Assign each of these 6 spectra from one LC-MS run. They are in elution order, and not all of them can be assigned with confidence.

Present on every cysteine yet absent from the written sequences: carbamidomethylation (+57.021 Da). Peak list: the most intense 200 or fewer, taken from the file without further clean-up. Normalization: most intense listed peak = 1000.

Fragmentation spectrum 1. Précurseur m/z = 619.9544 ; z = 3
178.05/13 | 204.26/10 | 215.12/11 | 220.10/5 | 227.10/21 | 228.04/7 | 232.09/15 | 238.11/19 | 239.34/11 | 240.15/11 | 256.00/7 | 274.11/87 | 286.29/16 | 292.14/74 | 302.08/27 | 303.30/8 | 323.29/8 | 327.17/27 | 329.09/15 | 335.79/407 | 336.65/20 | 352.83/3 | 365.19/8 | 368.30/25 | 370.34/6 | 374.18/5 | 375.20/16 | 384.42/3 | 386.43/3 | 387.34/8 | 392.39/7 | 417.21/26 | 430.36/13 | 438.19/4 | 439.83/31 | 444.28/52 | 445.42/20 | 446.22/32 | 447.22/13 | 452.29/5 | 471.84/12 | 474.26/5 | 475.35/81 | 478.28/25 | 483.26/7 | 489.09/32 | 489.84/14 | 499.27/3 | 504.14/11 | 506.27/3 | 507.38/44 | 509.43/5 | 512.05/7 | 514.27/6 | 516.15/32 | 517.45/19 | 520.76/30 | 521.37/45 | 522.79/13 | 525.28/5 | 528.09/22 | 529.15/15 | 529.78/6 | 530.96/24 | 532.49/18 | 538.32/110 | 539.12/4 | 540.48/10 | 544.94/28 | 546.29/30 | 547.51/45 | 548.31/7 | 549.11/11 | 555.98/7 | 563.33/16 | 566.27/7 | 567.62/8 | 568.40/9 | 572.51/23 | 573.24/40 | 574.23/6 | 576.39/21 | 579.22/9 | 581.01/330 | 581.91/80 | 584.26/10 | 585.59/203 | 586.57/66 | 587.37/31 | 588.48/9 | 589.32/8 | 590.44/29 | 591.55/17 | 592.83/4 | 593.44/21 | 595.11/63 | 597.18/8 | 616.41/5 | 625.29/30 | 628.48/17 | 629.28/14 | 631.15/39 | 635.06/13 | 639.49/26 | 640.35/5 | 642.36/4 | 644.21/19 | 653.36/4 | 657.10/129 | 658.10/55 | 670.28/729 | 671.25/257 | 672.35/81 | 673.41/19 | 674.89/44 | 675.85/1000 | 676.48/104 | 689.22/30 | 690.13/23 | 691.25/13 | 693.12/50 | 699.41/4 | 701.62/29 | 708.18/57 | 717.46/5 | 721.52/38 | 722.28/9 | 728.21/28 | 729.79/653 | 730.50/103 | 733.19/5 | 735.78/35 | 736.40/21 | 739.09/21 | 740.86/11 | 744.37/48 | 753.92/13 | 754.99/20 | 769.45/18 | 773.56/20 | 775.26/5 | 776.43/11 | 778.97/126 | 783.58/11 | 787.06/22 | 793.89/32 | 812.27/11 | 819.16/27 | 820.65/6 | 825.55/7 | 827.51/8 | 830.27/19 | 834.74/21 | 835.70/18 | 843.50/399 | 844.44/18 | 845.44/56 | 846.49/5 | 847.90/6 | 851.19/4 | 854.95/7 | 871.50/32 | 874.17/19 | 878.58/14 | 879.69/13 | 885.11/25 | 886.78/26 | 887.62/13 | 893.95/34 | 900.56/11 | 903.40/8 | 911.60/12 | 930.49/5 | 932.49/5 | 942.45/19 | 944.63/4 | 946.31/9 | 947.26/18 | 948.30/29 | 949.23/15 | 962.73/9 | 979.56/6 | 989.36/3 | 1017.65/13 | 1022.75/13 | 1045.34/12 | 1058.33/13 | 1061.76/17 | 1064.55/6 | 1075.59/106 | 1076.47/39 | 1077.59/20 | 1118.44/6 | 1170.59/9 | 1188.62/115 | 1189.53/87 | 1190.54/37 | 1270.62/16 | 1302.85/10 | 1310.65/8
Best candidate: ATEDEGSEQKIPEATN[-17.0265]R (70%) / anything else (30%)
Peak labels:
| m/z | ion |
|---|---|
| 274.11 | a3 |
| 335.79 | y6++ |
| 417.21 | b4 |
| 444.28 | y4 |
| 445.42 | y4 isotope |
| 475.35 | y13-H2O+++ |
| 538.32 | b10++ |
| 546.29 | b5 |
| 573.24 | y5 |
| 574.23 | y5 isotope |
| 657.10 | y12++ |
| 670.28 | y6 |
| 671.25 | y6 isotope |
| 721.52 | y13++ |
| 778.97 | y14++ |
| 793.89 | b15++ |
| 843.50 | y15++ |
| 893.95 | y16++ |
| 1075.59 | b10 |
| 1076.47 | b10 isotope |
| 1188.62 | b11 |
| 1189.53 | b11 isotope |

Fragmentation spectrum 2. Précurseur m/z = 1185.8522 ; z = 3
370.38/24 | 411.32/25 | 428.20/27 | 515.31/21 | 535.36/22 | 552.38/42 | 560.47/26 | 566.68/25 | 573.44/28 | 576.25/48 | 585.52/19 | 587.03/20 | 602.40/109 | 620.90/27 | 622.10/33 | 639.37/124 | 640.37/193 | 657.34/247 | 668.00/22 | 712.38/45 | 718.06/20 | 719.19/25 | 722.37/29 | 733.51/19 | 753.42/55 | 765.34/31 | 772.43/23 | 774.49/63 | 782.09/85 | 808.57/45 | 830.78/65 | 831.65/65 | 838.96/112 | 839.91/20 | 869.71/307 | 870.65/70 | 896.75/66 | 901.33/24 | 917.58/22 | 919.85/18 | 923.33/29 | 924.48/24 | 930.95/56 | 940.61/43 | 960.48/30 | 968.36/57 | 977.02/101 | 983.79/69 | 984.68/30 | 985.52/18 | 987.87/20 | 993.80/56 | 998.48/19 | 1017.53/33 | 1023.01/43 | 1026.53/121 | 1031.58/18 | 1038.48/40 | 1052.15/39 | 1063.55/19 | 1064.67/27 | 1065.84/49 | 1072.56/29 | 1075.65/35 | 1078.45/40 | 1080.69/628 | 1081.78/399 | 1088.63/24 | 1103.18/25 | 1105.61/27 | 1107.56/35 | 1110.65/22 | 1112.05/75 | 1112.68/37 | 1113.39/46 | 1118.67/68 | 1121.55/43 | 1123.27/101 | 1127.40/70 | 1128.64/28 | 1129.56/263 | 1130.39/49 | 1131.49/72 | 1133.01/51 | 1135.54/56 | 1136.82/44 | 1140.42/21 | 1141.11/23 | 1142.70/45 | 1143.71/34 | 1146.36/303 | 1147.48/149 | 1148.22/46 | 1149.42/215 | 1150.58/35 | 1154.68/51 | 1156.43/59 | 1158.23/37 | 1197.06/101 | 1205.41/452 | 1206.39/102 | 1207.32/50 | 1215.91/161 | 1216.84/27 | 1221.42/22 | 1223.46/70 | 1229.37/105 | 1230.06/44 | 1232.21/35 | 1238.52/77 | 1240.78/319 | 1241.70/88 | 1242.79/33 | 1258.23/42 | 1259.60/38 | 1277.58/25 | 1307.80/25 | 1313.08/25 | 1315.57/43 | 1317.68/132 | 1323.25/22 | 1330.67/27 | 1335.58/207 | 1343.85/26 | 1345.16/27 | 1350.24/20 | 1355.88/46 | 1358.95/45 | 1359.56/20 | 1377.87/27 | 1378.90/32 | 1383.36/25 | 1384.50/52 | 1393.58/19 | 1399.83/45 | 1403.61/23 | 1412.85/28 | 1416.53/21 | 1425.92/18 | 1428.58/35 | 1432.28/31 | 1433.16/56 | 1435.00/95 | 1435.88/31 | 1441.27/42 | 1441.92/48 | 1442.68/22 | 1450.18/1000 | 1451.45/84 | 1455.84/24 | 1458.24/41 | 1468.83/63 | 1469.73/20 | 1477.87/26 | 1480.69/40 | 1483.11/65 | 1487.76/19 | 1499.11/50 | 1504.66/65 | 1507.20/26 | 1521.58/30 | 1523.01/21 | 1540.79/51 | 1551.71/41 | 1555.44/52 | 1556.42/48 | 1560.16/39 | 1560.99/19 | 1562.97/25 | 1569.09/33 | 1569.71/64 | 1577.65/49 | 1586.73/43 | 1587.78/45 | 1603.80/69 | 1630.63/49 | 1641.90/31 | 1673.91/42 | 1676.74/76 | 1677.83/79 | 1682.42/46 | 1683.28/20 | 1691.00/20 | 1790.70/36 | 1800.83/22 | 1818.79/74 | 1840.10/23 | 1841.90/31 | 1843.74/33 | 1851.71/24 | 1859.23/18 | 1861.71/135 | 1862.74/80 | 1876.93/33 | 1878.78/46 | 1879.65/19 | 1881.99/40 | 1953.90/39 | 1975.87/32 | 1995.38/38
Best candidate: QCRPN[+0.9840]GMWDGETAVCDN[+0.9840]GAGHCPNPGISLGAVR (95%)
Monoisotopic mass: 3554.5184 Da
Precursor error: +4.6 ppm
Backbone bonds with an ion: 12 of 32
Protein's organism: Homo sapiens
Peak labels:
| m/z | ion |
|---|---|
| 515.31 | y5 |
| 602.40 | y6 |
| 639.37 | b5-H2O |
| 640.37 | b5-NH3 |
| 657.34 | b5 |
| 772.43 | y8 |
| 782.09 | y16++ |
| 869.71 | y9 |
| 870.65 | y9 isotope |
| 977.02 | y19++ |
| 1080.69 | y11 |
| 1081.78 | y11 isotope |
| 1129.56 | b9-NH3 |
| 1130.39 | b9-NH3 isotope |
| 1146.36 | b9 |
| 1147.48 | b9 isotope |
| 1149.42 | b21-H2O++ |
| 1205.41 | y24++ |
| 1229.37 | b22-H2O++ |
| 1240.78 | y12 |
| 1241.70 | y12 isotope |
| 1315.57 | b11-NH3 |
| 1450.18 | y28++ |
| 1504.66 | b13 |
| 1586.73 | b14-NH3 |
| 1587.78 | b14-NH3 isotope |
| 1603.80 | b14 |
| 1861.71 | b16-NH3 |
| 1862.74 | b16-NH3 isotope |
| 1878.78 | b16 |
| 1879.65 | b16 isotope |

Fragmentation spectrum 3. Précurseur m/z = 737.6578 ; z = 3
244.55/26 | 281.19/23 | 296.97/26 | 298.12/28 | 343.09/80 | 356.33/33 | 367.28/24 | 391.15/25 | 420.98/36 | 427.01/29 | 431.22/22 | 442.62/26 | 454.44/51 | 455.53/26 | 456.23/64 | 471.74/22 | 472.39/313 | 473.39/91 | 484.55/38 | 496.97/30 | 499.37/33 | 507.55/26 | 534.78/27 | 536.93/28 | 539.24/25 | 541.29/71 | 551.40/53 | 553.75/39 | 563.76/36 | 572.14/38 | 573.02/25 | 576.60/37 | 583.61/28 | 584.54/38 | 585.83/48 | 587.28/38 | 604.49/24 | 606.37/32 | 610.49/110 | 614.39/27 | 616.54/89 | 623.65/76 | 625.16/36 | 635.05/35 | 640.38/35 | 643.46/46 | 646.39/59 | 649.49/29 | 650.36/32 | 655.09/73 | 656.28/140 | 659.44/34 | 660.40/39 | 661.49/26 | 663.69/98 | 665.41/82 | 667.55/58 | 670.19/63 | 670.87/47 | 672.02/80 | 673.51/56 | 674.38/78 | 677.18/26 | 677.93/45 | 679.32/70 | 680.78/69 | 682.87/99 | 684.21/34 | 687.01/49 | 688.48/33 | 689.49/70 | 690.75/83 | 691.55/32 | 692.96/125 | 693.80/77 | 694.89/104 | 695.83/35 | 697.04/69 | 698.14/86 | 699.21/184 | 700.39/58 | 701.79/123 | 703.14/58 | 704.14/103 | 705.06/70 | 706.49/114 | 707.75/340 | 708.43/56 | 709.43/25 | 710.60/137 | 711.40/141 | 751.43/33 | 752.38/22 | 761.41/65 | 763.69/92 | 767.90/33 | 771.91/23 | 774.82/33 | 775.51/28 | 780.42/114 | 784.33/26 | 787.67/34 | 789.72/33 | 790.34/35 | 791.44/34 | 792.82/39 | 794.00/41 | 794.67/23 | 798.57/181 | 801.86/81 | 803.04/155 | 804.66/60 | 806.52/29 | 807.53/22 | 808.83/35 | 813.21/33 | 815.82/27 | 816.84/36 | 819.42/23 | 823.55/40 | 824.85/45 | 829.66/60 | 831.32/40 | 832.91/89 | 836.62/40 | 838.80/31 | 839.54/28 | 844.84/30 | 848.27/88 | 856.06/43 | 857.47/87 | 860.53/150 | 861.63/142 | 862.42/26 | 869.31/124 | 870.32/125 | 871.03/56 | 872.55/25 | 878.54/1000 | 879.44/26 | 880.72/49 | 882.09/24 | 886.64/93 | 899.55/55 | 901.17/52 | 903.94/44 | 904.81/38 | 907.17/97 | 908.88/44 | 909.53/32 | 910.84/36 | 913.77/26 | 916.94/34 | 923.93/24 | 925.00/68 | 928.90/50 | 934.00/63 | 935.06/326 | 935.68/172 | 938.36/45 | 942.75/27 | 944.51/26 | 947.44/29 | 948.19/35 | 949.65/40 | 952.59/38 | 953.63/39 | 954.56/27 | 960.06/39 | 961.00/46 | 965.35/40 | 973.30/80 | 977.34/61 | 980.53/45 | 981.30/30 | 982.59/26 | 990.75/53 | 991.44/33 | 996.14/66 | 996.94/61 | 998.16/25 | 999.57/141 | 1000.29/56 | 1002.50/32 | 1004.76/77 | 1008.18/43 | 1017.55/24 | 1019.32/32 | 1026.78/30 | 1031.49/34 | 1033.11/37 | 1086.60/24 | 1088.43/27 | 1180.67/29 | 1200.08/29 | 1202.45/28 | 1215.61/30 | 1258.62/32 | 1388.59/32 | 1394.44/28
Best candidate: [+27.9949]-GQELCADYSENTFTEYKK (35%) / anything else (65%)
Peak labels:
| m/z | ion |
|---|---|
| 343.09 | b3 |
| 456.23 | b4 |
| 699.21 | b12++ |
| 798.57 | y13++ |
| 878.54 | y14++ |
| 935.06 | y15++ |
| 965.35 | b8 |
| 999.57 | y16++ |

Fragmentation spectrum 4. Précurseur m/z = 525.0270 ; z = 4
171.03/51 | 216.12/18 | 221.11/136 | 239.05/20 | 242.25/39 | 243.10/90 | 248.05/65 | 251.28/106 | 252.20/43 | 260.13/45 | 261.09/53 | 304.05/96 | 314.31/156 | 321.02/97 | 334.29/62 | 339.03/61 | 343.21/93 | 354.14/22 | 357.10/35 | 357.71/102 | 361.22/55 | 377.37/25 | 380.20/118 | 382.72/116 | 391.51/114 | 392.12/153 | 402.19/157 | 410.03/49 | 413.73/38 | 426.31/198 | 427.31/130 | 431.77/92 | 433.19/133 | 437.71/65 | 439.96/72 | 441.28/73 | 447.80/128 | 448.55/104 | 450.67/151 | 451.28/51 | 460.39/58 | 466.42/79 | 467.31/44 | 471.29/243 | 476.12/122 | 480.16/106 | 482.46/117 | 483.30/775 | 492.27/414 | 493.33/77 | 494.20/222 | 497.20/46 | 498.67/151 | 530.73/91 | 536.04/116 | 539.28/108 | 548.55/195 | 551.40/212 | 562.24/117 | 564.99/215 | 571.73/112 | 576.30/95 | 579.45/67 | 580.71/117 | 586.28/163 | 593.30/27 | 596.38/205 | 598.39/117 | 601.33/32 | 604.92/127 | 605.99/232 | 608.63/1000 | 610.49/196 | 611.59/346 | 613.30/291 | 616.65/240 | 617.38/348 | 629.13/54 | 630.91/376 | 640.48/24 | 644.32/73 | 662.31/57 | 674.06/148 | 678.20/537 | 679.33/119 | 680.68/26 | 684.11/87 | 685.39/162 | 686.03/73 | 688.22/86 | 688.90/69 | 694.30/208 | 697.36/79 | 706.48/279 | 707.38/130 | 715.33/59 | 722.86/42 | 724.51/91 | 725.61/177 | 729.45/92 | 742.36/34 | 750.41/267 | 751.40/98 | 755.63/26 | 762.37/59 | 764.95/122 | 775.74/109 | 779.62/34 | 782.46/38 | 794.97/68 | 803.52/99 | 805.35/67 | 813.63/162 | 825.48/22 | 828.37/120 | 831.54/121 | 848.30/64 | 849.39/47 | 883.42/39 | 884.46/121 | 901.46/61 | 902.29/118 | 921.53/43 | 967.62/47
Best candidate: LHEAFSPVSYQ[+0.9840]HDLALLR (30%) / LHEAFSPVSYQHDLALLR with an M+1 precursor (15%) / TFKDLHFLEELQLGHNR (5%) / anything else (50%)
Peak labels (first sequence):
| m/z | ion |
|---|---|
| 251.28 | b2 |
| 343.21 | b6++ |
| 380.20 | b3 |
| 451.28 | b4 |
| 598.39 | b5 |
| 608.63 | y10++ |
| 630.91 | b11++ |
| 685.39 | b6 |
| 750.41 | y13++ |
| 782.46 | b7 |
| 813.63 | b14++ |

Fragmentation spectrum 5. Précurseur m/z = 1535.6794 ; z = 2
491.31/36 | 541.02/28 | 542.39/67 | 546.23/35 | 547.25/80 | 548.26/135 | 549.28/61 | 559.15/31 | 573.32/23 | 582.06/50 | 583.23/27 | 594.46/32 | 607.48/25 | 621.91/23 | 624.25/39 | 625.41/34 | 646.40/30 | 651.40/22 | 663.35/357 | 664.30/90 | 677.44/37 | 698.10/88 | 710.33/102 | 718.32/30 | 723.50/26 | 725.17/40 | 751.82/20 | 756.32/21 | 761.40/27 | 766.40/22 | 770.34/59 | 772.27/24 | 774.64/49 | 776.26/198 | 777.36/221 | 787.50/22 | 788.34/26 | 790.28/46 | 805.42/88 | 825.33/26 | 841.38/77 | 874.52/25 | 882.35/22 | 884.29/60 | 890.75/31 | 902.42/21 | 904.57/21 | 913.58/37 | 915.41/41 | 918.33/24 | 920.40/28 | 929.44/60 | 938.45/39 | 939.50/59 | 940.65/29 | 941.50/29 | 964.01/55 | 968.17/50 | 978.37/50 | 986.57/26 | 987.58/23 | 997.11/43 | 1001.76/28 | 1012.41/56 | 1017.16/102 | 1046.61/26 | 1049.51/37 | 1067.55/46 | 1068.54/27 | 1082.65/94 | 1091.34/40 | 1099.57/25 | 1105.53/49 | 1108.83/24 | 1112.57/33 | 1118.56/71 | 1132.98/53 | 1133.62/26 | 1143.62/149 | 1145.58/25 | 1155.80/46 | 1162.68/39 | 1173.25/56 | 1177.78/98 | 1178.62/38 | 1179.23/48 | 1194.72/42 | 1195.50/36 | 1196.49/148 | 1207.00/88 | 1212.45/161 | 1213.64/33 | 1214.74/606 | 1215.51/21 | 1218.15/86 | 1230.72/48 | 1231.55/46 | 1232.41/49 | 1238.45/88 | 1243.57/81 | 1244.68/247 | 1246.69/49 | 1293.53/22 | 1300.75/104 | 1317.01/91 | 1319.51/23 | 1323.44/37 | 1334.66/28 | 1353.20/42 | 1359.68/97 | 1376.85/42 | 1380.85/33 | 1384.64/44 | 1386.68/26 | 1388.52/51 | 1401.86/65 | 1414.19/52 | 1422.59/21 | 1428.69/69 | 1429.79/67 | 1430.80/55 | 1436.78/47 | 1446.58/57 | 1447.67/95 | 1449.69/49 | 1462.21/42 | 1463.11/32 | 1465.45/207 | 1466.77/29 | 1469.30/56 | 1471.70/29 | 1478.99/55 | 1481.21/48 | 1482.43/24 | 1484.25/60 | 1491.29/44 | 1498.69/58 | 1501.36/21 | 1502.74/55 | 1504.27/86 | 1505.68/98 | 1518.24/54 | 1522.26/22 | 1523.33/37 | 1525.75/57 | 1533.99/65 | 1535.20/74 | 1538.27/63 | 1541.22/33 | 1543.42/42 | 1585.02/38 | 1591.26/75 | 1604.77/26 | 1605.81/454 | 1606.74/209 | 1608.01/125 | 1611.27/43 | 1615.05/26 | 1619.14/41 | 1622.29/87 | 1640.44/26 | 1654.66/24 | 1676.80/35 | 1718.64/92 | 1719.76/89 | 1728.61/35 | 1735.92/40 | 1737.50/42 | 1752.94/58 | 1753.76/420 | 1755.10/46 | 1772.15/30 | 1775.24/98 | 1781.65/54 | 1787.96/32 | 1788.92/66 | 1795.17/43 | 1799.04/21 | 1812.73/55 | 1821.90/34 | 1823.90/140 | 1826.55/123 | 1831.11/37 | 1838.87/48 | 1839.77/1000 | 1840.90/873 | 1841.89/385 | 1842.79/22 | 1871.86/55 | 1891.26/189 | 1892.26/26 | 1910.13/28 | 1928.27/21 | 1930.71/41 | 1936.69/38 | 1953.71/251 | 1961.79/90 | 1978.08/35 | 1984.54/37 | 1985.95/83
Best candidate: YTTFEYPNTISFSCN[+0.9840]TGFYLN[+0.9840]GADSAK (70%) / YTTFEYPNTISFSCNTGFYLN[+0.9840]GADSAK with an M+1 precursor (20%)
Protein's organism: Homo sapiens
Peak labels (first sequence):
| m/z | ion |
|---|---|
| 491.31 | y5 |
| 548.26 | y6 |
| 549.28 | y6 isotope |
| 624.25 | b5-H2O |
| 663.35 | y7 |
| 664.30 | y7 isotope |
| 776.26 | y8 |
| 777.36 | a6 |
| 805.42 | b6 |
| 874.52 | a7 |
| 902.42 | b7 |
| 939.50 | y9 |
| 940.65 | y9 isotope |
| 1099.57 | b9-H2O |
| 1143.62 | y11 |
| 1212.45 | b10-H2O |
| 1214.74 | y22++ |
| 1230.72 | b10 |
| 1231.55 | b10 isotope |
| 1244.68 | y12 |
| 1300.75 | b11-NH3 |
| 1359.68 | y13 |
| 1436.78 | a12 |
| 1447.67 | b12-NH3 |
| 1753.76 | y16 |
| 1823.90 | y17-NH3 |
| 1826.55 | b15 |
| 1953.71 | y18 |

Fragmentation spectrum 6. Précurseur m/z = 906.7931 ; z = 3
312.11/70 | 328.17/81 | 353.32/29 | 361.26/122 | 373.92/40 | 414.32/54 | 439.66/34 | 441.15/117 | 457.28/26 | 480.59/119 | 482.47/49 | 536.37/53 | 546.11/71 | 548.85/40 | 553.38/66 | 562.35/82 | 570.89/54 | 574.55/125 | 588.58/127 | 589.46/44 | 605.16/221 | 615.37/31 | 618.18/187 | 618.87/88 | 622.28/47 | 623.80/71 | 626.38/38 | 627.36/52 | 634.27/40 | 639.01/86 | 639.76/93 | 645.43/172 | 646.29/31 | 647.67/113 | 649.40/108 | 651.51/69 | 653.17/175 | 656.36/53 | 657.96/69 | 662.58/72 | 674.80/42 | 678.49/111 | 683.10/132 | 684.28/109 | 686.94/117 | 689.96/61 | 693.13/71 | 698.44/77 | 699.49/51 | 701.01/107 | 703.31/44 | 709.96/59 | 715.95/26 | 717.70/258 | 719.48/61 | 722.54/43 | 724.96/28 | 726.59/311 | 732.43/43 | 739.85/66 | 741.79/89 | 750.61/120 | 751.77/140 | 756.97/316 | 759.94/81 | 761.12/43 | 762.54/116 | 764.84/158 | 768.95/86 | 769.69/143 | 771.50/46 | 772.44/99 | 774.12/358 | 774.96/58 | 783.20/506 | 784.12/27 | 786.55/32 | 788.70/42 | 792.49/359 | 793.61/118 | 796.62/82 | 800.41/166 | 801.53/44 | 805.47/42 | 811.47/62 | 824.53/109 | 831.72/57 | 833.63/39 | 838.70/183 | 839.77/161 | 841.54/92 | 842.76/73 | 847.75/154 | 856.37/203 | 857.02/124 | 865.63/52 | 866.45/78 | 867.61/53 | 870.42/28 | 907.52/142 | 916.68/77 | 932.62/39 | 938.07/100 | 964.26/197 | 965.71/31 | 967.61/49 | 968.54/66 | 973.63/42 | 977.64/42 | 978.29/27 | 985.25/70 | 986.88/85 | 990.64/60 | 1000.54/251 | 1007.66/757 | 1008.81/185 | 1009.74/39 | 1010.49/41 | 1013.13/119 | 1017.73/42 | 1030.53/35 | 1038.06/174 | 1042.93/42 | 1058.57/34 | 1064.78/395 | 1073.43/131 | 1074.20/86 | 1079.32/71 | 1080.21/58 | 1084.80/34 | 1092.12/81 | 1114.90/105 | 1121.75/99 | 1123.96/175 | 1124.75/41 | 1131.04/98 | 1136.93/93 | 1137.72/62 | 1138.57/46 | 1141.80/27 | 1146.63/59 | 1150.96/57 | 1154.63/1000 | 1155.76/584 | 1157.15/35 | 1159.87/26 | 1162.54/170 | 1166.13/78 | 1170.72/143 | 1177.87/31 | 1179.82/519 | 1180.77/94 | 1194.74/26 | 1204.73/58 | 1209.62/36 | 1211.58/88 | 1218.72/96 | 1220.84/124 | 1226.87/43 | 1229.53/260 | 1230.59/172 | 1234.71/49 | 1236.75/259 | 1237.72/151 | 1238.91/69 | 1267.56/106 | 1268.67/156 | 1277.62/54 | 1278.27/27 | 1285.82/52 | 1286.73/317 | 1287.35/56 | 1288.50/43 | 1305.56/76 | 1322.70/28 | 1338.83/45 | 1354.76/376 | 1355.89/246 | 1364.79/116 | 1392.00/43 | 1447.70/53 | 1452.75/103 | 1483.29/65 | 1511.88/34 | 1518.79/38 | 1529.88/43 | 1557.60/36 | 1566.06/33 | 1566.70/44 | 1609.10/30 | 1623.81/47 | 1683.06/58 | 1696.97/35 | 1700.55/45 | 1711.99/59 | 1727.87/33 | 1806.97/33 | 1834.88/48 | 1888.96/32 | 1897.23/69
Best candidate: [+27.9949]-LKHELTDEELQSLFTNFANVVDK (50%) / LK[+27.9949]HELTDEELQSLFTNFANVVDK (15%) / anything else (35%)
Peak labels (first sequence):
| m/z | ion |
|---|---|
| 361.26 | y3 |
| 536.37 | b4 |
| 562.35 | b9++ |
| 574.55 | y5 |
| 618.87 | b10++ |
| 645.43 | y6 |
| 646.29 | y6 isotope |
| 649.40 | b5 |
| 683.10 | b11++ |
| 726.59 | b12++ |
| 750.61 | b6 |
| 774.12 | b13-H2O++ |
| 783.20 | b13++ |
| 792.49 | y7 |
| 793.61 | y7 isotope |
| 847.75 | b14-H2O++ |
| 856.37 | b14++ |
| 964.26 | b16++ |
| 1007.66 | y9 |
| 1008.81 | y9 isotope |
| 1073.43 | b18++ |
| 1092.12 | y19++ |
| 1154.63 | y10 |
| 1155.76 | y10 isotope |
| 1170.72 | b20-H2O++ |
| 1179.82 | b20++ |
| 1218.72 | b10-H2O |
| 1229.53 | b21++ |
| 1236.75 | b10 |
| 1237.72 | b10 isotope |
| 1286.73 | b22++ |
| 1354.76 | y12 |
| 1355.89 | y12 isotope |
| 1364.79 | b11 |
| 1711.99 | b14 |

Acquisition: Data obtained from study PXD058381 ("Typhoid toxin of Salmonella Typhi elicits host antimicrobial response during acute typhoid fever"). The specimen is from Homo sapiens. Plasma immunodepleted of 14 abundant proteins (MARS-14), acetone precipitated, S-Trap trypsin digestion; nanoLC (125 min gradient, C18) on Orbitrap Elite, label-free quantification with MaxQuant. The sample: material: blood plasma, immunodepleted of 14 abundant proteins. Digestion: trypsin. The instrument was LTQ Orbitrap Elite, and the fragmentation method was CID. Fragments were measured at unit resolution, so match them within 0.5 m/z.